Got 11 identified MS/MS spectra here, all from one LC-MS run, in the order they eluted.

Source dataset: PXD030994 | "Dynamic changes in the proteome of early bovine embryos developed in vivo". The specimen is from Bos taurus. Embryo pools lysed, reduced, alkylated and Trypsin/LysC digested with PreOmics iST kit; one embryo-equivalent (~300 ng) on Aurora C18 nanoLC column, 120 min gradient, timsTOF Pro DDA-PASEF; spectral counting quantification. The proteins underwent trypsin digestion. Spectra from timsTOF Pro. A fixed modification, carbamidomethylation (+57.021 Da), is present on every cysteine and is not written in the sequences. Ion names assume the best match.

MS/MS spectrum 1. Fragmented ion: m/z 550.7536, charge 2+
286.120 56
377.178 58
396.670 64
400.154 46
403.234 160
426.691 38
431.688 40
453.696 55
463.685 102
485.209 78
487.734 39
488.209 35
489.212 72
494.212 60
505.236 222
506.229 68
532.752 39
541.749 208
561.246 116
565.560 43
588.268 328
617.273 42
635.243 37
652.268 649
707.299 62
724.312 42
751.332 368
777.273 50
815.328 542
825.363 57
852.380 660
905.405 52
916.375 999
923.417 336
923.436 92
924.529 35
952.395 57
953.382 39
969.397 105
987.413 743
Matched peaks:
377.18: y(3)
505.24: y(4)
652.27: y(5)
815.33: y(6)
916.38: y(7)
987.41: y(8)
494.21: y(8)++
488.21: y(4)-NH3
588.27: y(5)-CH4SO
635.24: y(5)-NH3
751.33: y(6)-CH4SO
852.38: y(7)-CH4SO
923.42: y(8)-CH4SO
969.40: y(8)-H2O
485.21: y(8)-H2O++
707.30: b(6)-NH3
541.75: precursor-H2O++
Possible peptides:
#1 IATYM(ox)QSDR, probability 0.99
PTMs: oxidation on M5 | Bond coverage: 6 of 8

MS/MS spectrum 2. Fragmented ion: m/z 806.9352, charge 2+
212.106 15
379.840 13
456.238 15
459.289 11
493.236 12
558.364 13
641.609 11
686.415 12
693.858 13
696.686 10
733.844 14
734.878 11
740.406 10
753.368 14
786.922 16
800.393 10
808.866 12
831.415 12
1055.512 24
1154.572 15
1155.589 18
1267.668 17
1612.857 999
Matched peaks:
459.29: y(4)
558.36: y(5)
686.42: y(7)
1055.51: b(11)
1154.57: b(12)
1267.67: b(13)
1612.86: precursor
Possible peptides:
#1 AEAARIEGEGAVLQAK, probability 0.90
PTMs: none | Bond coverage: 4 of 15

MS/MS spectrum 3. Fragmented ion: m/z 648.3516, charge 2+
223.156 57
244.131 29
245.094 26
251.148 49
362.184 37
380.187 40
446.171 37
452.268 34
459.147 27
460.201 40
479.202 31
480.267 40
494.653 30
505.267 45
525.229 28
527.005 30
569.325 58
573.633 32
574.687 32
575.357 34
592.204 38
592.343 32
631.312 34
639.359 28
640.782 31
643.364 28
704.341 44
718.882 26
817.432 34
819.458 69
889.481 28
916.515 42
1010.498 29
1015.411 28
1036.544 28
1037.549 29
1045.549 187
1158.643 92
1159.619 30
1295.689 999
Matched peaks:
704.34: y(6)
817.43: y(7)
916.52: y(8)
1045.55: y(9)
1158.64: y(10)
251.15: b(2)
380.19: b(3)
592.34: b(5)
819.46: b(7)
244.13: y(2)-NH3
460.20: y(4)-NH3
362.18: b(3)-H2O
889.48: b(8)-NH3
223.16: a(2)
1295.69: precursor
Possible peptides:
#1 HLEVLNLSENK, probability 0.99
PTMs: none | Bond coverage: 6 of 10

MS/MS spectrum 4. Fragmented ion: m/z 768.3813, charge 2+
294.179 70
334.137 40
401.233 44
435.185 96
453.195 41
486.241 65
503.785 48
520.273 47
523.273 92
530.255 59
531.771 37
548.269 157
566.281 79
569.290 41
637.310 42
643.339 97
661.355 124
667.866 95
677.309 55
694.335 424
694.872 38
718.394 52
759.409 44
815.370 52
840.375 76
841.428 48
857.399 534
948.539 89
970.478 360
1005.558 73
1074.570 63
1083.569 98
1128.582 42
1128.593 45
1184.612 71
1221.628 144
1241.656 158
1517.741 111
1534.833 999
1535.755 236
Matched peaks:
523.27: y(5)
637.31: y(6)
694.34: y(7)
857.40: y(8)
970.48: y(9)
1083.57: y(10)
1184.61: y(11)
643.34: y(12)++
453.20: b(4)
566.28: b(5)
677.31: y(7)-NH3
840.38: y(8)-NH3
334.14: b(3)-H2O
435.19: b(4)-H2O
548.27: b(5)-H2O
661.36: b(6)-H2O
1535.76: precursor
Possible peptides:
#1 SYTTLLYGNGPGHR, probability 0.99
PTMs: none | Bond coverage: 8 of 13
Looks chimeric with: VTLSEGPHHVALFK, 2+, precursor 767.92. Ions: y(2) 294.18, y(8) 948.54, y(9) 1005.56, b(11) 1128.58, y(11) 1221.63, b(12) 1241.66

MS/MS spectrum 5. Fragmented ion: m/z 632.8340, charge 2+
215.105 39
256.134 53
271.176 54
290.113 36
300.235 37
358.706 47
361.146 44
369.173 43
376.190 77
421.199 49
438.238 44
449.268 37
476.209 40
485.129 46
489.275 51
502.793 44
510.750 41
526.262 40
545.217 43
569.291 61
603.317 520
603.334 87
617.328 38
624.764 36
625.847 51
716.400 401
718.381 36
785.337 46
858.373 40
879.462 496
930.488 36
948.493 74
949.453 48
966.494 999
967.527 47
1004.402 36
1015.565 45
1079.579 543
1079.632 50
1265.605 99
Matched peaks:
376.19: y(3)
489.28: y(4)
603.32: y(5)
716.40: y(6)
358.71: y(6)++
879.46: y(7)
966.49: y(8)
1079.58: y(9)
369.17: b(4)-NH3
271.18: a(3)
Possible peptides:
#1 GQISYINLNSR, probability 0.99
PTMs: none | Bond coverage: 7 of 10

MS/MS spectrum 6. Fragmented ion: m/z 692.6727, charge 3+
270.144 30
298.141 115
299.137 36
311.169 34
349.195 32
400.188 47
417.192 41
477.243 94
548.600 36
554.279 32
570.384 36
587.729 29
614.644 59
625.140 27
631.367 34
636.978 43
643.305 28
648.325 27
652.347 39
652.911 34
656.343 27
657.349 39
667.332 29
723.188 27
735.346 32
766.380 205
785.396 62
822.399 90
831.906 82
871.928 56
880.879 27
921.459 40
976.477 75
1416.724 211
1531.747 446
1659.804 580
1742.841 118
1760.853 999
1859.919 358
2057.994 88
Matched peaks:
349.20: y(3)
477.24: y(4)
976.48: y(9)
1416.72: y(13)
1531.75: y(14)
766.38: y(14)++
1659.80: y(15)
1760.85: y(16)
1859.92: y(17)
417.19: b(4)
1742.84: y(16)-H2O
871.93: y(16)-H2O++
921.46: y(17)-H2O++
298.14: b(3)-H2O
Possible peptides:
#1 DTVTQDNGIRPSSLDQMAK, probability 0.90
PTMs: none | Bond coverage: 8 of 18

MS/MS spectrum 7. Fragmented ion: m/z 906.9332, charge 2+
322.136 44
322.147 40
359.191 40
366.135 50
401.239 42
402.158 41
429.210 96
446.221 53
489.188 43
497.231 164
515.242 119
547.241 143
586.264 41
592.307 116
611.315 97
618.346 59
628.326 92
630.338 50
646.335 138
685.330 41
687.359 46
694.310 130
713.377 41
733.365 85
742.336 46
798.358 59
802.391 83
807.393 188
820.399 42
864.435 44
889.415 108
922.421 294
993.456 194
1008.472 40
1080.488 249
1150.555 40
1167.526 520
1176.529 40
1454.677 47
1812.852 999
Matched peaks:
547.24: y(4)
694.31: y(5)
807.39: y(6)
922.42: y(7)
993.46: y(8)
497.23: y(8)++
1080.49: y(9)
1167.53: y(10)
1454.68: y(13)
359.19: b(4)
446.22: b(5)
646.34: b(7)
733.37: b(8)
820.40: b(9)
798.36: y(15)-NH3++
515.24: b(6)-H2O
628.33: b(7)-H2O
802.39: b(9)-H2O
1812.85: precursor
Possible peptides:
#1 LSASSSISSADLFDEQR, probability 0.99
PTMs: none | Bond coverage: 9 of 16

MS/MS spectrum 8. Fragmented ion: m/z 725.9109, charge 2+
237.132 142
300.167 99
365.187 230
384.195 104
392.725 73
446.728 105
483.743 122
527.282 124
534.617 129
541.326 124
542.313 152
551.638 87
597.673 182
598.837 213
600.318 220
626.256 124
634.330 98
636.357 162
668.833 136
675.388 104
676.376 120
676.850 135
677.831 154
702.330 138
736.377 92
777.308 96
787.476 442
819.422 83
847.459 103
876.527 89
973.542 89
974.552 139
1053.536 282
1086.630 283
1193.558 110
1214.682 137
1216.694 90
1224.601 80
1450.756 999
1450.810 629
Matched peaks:
787.48: y(7)
973.54: y(8)
1086.63: y(9)
1214.68: y(10)
676.38: y(11)++
237.13: b(2)
365.19: b(3)
598.84: y(10)-H2O++
847.46: b(7)-NH3
1450.81: precursor
Possible peptides:
#1 VHQLWLSVEALR, probability 0.90
PTMs: none | Bond coverage: 5 of 11

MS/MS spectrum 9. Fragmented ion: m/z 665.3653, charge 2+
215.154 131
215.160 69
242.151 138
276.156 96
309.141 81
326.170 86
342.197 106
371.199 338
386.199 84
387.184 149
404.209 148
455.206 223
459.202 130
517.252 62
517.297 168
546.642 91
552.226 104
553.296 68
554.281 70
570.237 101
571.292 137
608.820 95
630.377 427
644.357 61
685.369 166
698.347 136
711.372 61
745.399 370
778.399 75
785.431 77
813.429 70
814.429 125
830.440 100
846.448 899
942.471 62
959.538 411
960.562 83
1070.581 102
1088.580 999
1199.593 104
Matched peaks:
276.16: y(2)
404.21: y(3)
517.30: y(4)
630.38: y(5)
745.40: y(6)
846.45: y(7)
959.54: y(8)
1088.58: y(9)
608.82: y(10)++
242.15: b(2)
371.20: b(3)
813.43: b(7)
386.20: y(3)-H2O
387.18: y(3)-NH3
1070.58: y(9)-H2O
1199.59: y(10)-NH3
785.43: a(7)
459.20: int ELTD
Possible peptides:
#1 LQELTDLLQEK, probability 0.99
PTMs: none | Bond coverage: 9 of 10

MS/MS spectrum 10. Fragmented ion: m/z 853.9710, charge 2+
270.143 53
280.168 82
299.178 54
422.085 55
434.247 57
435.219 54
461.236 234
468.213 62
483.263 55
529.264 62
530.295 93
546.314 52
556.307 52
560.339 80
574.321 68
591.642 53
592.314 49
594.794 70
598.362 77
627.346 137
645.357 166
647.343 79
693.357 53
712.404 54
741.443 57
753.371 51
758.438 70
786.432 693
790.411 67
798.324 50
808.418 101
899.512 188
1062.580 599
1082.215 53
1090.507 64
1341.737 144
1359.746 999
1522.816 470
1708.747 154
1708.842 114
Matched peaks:
786.43: y(8)
899.51: y(9)
1062.58: y(10)
1359.75: y(13)
1522.82: y(14)
645.36: b(6)
808.42: b(7)
1341.74: y(13)-H2O
627.35: b(6)-H2O
790.41: b(7)-H2O
461.24: int LYPS
574.32: int PSIYL
Possible peptides:
#1 ALYPSIYLPAALEGTK, probability 0.90
PTMs: none | Bond coverage: 5 of 15

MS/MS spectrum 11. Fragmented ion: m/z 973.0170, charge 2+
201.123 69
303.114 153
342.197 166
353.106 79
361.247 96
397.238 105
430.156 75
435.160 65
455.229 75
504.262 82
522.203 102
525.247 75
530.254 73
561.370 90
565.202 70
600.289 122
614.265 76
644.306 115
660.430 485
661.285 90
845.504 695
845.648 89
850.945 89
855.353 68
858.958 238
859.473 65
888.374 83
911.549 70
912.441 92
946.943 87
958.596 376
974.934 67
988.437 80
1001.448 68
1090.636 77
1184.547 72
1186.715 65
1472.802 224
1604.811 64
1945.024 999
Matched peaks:
361.25: y(3)
561.37: y(5)
660.43: y(6)
845.50: y(8)
958.60: y(9)
1186.72: y(11)
1472.80: y(14)
858.96: y(16)++
342.20: b(3)
530.25: b(5)
644.31: b(6)
888.37: b(8)
455.23: b(4)-H2O
201.12: a(2)
1945.02: precursor
303.11: int MGN
Possible peptides:
#1 EVLMGNDEVIGQVLSTLK, probability 0.99
PTMs: none | Bond coverage: 12 of 17